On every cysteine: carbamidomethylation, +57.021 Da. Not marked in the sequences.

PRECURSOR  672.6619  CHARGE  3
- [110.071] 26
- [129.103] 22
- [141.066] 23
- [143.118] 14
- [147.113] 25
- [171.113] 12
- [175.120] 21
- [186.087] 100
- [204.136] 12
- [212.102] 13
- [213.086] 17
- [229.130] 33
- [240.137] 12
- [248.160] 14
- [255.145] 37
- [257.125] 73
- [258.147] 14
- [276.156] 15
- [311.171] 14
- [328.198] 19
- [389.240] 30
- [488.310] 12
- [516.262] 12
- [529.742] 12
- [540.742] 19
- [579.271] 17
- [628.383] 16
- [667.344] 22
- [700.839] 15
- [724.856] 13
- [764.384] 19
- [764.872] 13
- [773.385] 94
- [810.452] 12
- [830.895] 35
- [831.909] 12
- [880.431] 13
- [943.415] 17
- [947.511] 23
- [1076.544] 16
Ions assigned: Imm-H = 110.071; y(1)-H2O = 129.103; internal-AV-CO = 143.118; y(1) = 147.113; internal-AV = 171.113; b(3) = 186.087; internal-DP = 213.086; a(4) = 229.130; b(4) = 257.125; y(2)-H2O = 258.147; y(2) = 276.156; y(3) = 389.240; y(4) = 488.310; y(12)++ = 667.344; y(13)++ = 724.856; y(14)-H2O++ = 764.384; y(14)-NH3++ = 764.872; y(14)++ = 773.385; y(7) = 810.452; y(15)++ = 830.895; y(16)++ = 880.431; y(8) = 947.511; y(9) = 1076.544
Rank 1: GGAAVDPDSGLEHNAHVLEK, near certain, 99%
Calculated mass: 2014.9708 Da
Backbone bonds with an ion: 13 of 19
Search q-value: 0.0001
Source protein: Poly [ADP-ribose] polymerase 1 (PARP1, P18493)
Protein's organism: Bos taurus

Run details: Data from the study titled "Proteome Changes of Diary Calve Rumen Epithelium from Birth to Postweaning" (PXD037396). The analysed material came from Bos taurus. The sample: strain: Holstein; material: rumen epithelium. Cleavage enzyme: trypsin. Instrument used: Q Exactive HF. Fragmentation used: HCD.